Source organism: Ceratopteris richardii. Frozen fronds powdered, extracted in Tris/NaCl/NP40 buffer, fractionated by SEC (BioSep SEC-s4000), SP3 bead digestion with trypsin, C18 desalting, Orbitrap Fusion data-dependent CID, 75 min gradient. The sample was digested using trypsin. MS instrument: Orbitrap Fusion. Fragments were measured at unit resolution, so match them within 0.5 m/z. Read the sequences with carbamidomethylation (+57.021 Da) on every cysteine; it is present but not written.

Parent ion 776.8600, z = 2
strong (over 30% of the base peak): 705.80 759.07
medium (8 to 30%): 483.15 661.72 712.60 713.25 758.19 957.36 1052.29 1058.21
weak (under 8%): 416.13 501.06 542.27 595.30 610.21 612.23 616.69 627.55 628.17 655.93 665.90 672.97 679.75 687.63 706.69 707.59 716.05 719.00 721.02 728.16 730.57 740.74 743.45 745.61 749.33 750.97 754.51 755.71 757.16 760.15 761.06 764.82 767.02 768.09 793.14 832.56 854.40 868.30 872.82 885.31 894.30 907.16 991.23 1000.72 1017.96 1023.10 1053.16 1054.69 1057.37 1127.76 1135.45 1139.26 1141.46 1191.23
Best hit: unassigned
Precursor neutral mass: 1551.705 Da